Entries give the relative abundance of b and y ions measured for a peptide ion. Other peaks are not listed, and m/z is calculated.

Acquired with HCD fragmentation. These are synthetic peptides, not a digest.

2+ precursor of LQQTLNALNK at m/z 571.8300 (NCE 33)
147.113 31 y1
242.150 97 b2
261.156 52 y2
370.208 10 b3
374.240 26 y3
445.277 31 y4
471.256 4 b4
559.320 56 y5
672.404 36 y6
769.420 4 b7
773.452 75 y7
882.504 8 b8
901.510 100 y8

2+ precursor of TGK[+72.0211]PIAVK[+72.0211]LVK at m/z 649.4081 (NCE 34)
147.113 5 y1
159.076 4 b2
246.181 2 y2
359.193 57 b3
359.265 3 y3
470.315 7 y8++
559.381 11 y4
570.374 4 y9++
658.450 6 y5
729.487 18 y6
842.571 8 y7
939.624 100 y8
1139.740 2 y9

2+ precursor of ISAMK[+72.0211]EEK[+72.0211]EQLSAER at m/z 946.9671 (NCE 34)
175.119 77 y1
201.123 22 b2
272.160 21 b3
375.199 25 y3
403.201 18 b4
462.231 49 y4
575.315 17 y5
832.416 34 y7
1032.532 46 y8
1161.575 76 y9
1290.617 100 y10
1490.733 49 y11
1621.774 12 y12

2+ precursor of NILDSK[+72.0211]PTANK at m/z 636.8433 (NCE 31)
147.113 28 y1
228.134 100 b2
261.156 17 y2
332.193 12 y3
341.218 16 b3
409.224 3 y7++
506.769 1 b9++
523.280 6 y9++
530.293 93 y5
730.409 10 y6
817.441 27 y7
932.468 48 y8
1045.552 78 y9

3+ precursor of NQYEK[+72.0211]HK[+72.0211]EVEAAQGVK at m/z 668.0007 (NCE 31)
147.113 35 y1
243.109 56 b2
246.181 11 y2
287.171 4 y6++
303.203 25 y3
351.693 1 y7++
401.227 2 y8++
406.172 10 b3
431.261 9 y4
502.298 20 y5
536.757 8 b7++
565.806 3 y10++
573.336 49 y6
634.336 11 y11++
702.378 73 y7
715.333 19 b10++
734.394 31 y12++
735.331 8 b5
786.370 1 b12++
798.915 27 y13++
801.446 31 y8
850.400 4 b13++
878.910 3 b14++
880.447 100 y14++
930.489 32 y9
1130.605 19 y10
1267.664 7 y11